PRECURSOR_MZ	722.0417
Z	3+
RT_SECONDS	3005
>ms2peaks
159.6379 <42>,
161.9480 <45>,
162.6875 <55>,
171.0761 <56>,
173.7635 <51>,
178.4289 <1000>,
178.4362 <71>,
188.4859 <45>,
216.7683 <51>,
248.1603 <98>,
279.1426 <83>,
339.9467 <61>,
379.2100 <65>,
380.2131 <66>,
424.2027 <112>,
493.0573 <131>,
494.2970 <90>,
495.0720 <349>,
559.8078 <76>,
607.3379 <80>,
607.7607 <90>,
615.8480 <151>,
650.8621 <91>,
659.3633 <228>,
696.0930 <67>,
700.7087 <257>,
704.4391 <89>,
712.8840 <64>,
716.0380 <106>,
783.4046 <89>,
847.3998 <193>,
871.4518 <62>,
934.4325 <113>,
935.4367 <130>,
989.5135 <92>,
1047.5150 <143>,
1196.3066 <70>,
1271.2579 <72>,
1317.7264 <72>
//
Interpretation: [-17.0265]-QKLHELQEKLSPLGEEM[+15.9949]R
Confidence in the match: 60%
Lower-ranked matches: something else, probability 40%
Precursor neutral mass: 2163.103 Da
Peak labels: y7 = 847.3998; y7²⁺ = 424.2027; y8 +S = 934.4325; y9 +L = 1047.5150; b8 = 989.5135; b10²⁺ +KL = 615.8480; b11 +S = 1317.7264; b11²⁺ = 659.3633; y7-CH4SO = 783.4046; b10-NH3²⁺ = 607.3379; precursor-CH4SO³⁺ = 700.7087; precursor-H2O³⁺ = 716.0380; y8+i = 935.4367

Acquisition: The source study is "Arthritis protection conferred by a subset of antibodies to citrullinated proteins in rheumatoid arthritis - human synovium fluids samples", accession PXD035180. Taxonomy: Homo sapiens. The sample: material: synovial fluid, immunoprecipitated; clinical group: rheumatoid arthritis. Cleavage enzyme: trypsin. The peptide ions were fragmented by HCD; the mass spectrometer was Orbitrap Fusion Lumos.